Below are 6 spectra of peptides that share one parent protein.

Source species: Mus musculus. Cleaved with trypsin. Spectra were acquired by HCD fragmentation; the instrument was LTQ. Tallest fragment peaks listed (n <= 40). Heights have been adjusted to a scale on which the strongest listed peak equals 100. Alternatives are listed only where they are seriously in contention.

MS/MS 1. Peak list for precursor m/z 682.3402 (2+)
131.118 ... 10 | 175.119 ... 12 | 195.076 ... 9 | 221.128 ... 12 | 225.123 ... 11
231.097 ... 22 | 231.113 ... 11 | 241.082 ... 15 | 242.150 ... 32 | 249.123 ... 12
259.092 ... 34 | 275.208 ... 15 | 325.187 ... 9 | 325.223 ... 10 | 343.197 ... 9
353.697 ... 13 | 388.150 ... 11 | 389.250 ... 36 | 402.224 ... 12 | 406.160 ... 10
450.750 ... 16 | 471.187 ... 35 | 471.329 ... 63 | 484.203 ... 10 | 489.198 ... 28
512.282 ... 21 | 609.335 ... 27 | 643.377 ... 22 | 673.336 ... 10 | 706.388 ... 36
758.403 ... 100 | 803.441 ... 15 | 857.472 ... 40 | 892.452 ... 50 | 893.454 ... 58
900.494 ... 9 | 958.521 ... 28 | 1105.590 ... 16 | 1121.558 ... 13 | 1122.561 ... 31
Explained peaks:
| m/z | ion |
|---|---|
| 275.21 | y2 |
| 471.33 | y4 |
| 643.38 | y6 |
| 758.40 | y7 |
| 857.47 | y8 |
| 958.52 | y9 |
| 1105.59 | y10 |
| 259.09 | b2 |
| 406.16 | b3 |
| 241.08 | b2-H2O |
| 388.15 | b3-H2O |
| 489.20 | b4-H2O |
| 231.10 | a2 |
| 673.34 | precursor-H2O++ |
| 221.13 | int. FT-CO |
| 231.11 | int. FT-H2O |
| 249.12 | int. FT |
| 325.22 | int. PVK |
Plausible peptides:
* EEFTVN[Deamidated]GDPVKK - 99%

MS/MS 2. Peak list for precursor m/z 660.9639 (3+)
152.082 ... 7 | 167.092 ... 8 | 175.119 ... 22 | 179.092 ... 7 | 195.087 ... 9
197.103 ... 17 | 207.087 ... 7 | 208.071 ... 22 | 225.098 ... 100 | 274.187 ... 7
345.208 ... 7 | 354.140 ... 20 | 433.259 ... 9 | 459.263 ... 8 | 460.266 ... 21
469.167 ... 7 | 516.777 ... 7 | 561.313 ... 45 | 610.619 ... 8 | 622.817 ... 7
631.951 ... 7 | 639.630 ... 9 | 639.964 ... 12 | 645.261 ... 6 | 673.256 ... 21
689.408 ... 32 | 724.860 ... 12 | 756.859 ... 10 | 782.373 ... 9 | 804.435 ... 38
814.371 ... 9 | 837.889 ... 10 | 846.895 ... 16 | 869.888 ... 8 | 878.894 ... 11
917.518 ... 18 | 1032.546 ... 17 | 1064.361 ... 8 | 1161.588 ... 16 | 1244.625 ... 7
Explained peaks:
| m/z | ion |
|---|---|
| 175.12 | y1 |
| 274.19 | y2 |
| 460.27 | y3 |
| 561.31 | y4 |
| 689.41 | y5 |
| 345.21 | y5++ |
| 804.44 | y6 |
| 917.52 | y7 |
| 459.26 | y7++ |
| 1032.55 | y8 |
| 516.78 | y8++ |
| 1161.59 | y9 |
| 756.86 | y12++ |
| 814.37 | y13++ |
| 878.89 | y14++ |
| 631.95 | y15+++ |
| 225.10 | b2 |
| 354.14 | b3 |
| 469.17 | b4 |
| 673.26 | b6 |
| 1064.36 | b9 |
| 1244.63 | y10-CH4SO |
| 724.86 | y12-CH4SO++ |
| 782.37 | y13-CH4SO++ |
| 846.90 | y14-CH4SO++ |
| 869.89 | y14-H2O++ |
| 207.09 | b2-H2O |
| 197.10 | a2 |
| 645.26 | a6 |
| 639.63 | precursor-CH4SO+++ |
| 639.96 | precursor-CH4SO+++ 13C |
Plausible peptides:
* SHEN[Deamidated]GFM[Oxidation]EDLDKTWVR - 99%

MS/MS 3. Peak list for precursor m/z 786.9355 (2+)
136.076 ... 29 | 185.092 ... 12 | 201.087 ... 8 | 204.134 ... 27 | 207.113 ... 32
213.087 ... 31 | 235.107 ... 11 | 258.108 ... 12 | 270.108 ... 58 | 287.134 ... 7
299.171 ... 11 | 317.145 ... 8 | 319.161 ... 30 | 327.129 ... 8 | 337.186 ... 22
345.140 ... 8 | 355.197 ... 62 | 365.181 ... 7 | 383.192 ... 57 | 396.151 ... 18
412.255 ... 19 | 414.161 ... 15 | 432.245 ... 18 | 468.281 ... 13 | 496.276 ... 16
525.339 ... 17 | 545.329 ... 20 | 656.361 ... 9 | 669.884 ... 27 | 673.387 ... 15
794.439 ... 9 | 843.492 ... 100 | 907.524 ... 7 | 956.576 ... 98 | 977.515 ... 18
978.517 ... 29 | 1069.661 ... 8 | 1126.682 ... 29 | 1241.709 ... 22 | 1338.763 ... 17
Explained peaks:
| m/z | ion |
|---|---|
| 204.13 | y2 |
| 319.16 | y3 |
| 432.25 | y4 |
| 545.33 | y5 |
| 673.39 | y6 |
| 843.49 | y8 |
| 956.58 | y9 |
| 1069.66 | y10 |
| 1126.68 | y11 |
| 1241.71 | y12 |
| 1338.76 | y13 |
| 669.88 | y13++ |
| 235.11 | b2 |
| 656.36 | y6-NH3 |
| 207.11 | a2 |
| 185.09 | int. PD-CO |
| 213.09 | int. PD |
| 270.11 | int. PDG |
| 299.17 | int. GLQ |
| 383.19 | int. PDGI |
| 412.26 | int. IGLQ |
| 496.28 | int. PDGII |
| 136.08 | imm(Y) |
Plausible peptides:
* YAPDGIIGLQLIN[Deamidated]GK - 99%

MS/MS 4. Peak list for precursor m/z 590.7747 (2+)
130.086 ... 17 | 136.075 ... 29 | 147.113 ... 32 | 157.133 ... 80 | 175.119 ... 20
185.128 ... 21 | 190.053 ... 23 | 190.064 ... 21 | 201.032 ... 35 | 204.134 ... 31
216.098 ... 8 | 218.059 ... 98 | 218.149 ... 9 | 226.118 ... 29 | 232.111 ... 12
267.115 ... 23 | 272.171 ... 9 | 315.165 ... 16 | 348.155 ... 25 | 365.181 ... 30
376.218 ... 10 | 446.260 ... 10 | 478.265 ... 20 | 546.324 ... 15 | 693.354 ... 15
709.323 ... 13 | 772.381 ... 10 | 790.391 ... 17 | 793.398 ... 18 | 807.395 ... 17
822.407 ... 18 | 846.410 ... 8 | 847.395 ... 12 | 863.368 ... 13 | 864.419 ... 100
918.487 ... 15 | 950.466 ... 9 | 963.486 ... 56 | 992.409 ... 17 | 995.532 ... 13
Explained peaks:
| m/z | ion |
|---|---|
| 147.11 | y1 |
| 365.18 | y2 |
| 478.27 | y3 |
| 693.35 | y5 |
| 807.40 | y6 |
| 864.42 | y7 |
| 963.49 | y8 |
| 218.06 | b2 |
| 130.09 | y1-NH3 |
| 348.16 | y2-NH3 |
| 846.41 | y7-H2O |
| 847.40 | y7-NH3 |
| 190.06 | a2 |
| 216.10 | int. NT |
Plausible peptides:
* GC[Carbamidomethyl]VGNTNIW[Dioxidation]K - 90%

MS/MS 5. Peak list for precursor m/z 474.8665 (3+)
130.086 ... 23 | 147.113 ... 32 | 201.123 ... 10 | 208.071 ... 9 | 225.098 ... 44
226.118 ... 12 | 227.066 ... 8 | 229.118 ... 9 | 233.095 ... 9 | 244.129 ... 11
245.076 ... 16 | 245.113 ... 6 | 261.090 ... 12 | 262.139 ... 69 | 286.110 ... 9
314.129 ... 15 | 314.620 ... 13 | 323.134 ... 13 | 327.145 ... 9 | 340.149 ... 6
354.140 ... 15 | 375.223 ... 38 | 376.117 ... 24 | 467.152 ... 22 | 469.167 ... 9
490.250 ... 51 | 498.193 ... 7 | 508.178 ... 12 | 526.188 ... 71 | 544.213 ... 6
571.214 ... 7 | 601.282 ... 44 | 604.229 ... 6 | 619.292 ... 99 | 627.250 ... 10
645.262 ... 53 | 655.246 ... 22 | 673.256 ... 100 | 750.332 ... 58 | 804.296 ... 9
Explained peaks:
| m/z | ion |
|---|---|
| 147.11 | y1 |
| 262.14 | y2 |
| 375.22 | y3 |
| 490.25 | y4 |
| 619.29 | y5 |
| 750.33 | y6 |
| 225.10 | b2 |
| 354.14 | b3 |
| 469.17 | b4 |
| 526.19 | b5 |
| 673.26 | b6 |
| 804.30 | b7 |
| 130.09 | y1-NH3 |
| 244.13 | y2-H2O |
| 245.11 | y2-NH3 |
| 601.28 | y5-H2O |
| 508.18 | b5-H2O |
| 655.25 | b6-H2O |
| 498.19 | a5 |
| 645.26 | a6 |
| 201.12 | int. DL-CO |
| 227.07 | int. EN[Deamidated]-H2O |
| 229.12 | int. DL |
| 233.10 | int. ME-CO |
| 245.08 | int. EN[Deamidated] |
| 261.09 | int. ME |
| 376.12 | int. MED |
Plausible peptides:
* SHEN[Deamidated]GFMEDLDK - 99%

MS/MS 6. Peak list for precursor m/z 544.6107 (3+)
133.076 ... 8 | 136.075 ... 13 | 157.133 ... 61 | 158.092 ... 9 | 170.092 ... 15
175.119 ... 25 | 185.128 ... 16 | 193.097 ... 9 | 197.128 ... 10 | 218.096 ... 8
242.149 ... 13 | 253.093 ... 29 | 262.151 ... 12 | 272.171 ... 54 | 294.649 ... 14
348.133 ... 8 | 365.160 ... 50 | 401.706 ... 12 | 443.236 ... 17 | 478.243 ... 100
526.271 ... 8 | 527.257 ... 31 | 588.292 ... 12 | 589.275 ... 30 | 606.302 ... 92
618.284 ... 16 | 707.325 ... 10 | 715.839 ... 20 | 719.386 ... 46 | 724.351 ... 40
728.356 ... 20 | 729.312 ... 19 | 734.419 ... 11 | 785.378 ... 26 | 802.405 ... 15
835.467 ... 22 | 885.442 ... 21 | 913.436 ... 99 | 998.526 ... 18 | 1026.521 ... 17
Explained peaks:
| m/z | ion |
|---|---|
| 175.12 | y1 |
| 262.15 | y2 |
| 365.16 | y3 |
| 478.24 | y4 |
| 606.30 | y5 |
| 719.39 | y6 |
| 724.35 | y12++ |
| 185.13 | b2 |
| 728.36 | b6 |
| 785.38 | b7 |
| 913.44 | b8 |
| 1026.52 | b9 |
| 158.09 | y1-NH3 |
| 348.13 | y3-NH3 |
| 588.29 | y5-H2O |
| 589.28 | y5-NH3 |
| 294.65 | y5-H2O++ |
| 715.84 | y12-NH3++ |
| 157.13 | a2 |
| 885.44 | a8 |
| 998.53 | a9 |
| 242.15 | int. QL |
Plausible peptides:
* AIEREEGQLQLCSR - 99%

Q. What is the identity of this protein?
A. Glutamate receptor ionotropic, NMDA 1 (Grin1, P35438).

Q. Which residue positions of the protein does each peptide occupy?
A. YAPDGIIGLQLINGK (261-275), GCVGNTNIWK (307-316), EEFTVNGDPVKK (422-433), SHENGFMEDLDK (779-790), SHENGFMEDLDKTWVR (779-794), AIEREEGQLQLCSR (921-934).

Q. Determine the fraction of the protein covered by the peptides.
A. 67 of 938 amino acid residues (7%).